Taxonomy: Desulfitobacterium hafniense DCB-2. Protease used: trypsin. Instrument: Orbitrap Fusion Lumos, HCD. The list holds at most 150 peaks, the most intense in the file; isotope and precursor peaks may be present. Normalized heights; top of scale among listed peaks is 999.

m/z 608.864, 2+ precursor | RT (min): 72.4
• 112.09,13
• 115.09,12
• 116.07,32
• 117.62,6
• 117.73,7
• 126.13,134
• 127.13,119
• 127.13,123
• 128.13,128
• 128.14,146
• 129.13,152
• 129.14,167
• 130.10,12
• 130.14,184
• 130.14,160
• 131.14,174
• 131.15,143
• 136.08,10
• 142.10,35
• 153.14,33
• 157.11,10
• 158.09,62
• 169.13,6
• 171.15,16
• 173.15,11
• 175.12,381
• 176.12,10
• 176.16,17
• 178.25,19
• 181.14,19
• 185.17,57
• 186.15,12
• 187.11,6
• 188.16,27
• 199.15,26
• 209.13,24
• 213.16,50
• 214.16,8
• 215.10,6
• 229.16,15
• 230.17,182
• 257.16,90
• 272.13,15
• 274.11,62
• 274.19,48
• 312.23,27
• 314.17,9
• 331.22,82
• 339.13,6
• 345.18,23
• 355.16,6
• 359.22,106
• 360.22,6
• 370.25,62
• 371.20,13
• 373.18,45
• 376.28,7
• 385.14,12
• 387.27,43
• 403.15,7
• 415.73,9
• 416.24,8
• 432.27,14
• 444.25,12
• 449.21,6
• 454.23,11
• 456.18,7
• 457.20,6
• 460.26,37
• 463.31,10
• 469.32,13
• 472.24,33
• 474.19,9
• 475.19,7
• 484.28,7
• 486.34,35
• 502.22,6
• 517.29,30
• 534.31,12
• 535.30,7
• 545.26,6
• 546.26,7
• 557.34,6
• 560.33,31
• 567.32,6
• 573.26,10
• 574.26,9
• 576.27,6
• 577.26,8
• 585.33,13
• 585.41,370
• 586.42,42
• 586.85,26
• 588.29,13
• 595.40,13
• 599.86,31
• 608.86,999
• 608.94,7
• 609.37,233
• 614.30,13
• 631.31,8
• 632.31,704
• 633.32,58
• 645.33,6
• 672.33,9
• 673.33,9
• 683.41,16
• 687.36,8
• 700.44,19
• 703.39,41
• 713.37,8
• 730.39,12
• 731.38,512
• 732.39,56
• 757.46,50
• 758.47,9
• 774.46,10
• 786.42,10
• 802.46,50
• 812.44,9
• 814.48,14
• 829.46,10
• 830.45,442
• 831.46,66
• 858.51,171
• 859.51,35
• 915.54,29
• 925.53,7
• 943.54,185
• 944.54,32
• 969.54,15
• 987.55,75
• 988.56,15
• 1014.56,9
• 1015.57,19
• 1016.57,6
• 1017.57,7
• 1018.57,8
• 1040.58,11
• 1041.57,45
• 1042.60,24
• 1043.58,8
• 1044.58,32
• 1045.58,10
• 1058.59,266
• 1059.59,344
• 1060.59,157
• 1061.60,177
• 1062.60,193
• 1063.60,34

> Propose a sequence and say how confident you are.
[+229.1629]-ETGDVVLVR - almost certain

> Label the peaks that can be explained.
608.86 prec++
632.31 b4
731.38 b5
830.45 b6
175.12 y1
585.41 y5
609.37 prec++ isotope
943.54 b7
130.14 reporter ion
230.17 whole tag
131.14 reporter ion
858.51 y8
129.14 reporter ion
130.14 reporter ion
129.13 reporter ion
128.14 reporter ion
131.15 reporter ion
126.13 reporter ion
128.13 reporter ion
127.13 reporter ion
127.13 reporter ion
359.22 b1
257.16 y2-NH3
331.22 a1
831.46 b6 isotope
370.25 y3-NH3
158.09 y1-NH3
274.11 internal TGD
633.32 b4 isotope
185.17 internal VL-CO
732.39 b5 isotope
757.46 y7
213.16 internal VL
802.46 a6
274.19 y2
373.18 internal TGDV
387.27 y3
586.42 y5 isotope
703.39 a5
460.26 b2
859.51 y8 isotope
486.34 y4
944.54 b7 isotope
599.86 prec-H2O++
517.29 b3
915.54 a7
312.23 internal VVL
199.15 internal VV
1042.60 b8
700.44 y6
171.15 internal VV-CO
683.41 y6-NH3
272.13 internal GDV
432.27 a2
614.30 b4-H2O
112.09 R-NH3 immonium
371.20 internal GDVV
469.32 y4-NH3
176.12 y1 isotope
157.11 y1-H2O
758.47 y7 isotope
314.17 internal DVV
812.44 b6-H2O
713.37 b5-H2O
925.53 b7-H2O
187.11 internal DV-CO
360.22 b1 isotope
215.10 internal DV

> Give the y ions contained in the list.
y1, y2, y3, y4, y5, y6, y7 and y8.

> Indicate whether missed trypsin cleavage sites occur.
No missed cleavages.

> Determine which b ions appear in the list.
b1, b2, b3, b4, b5, b6, b7 and b8.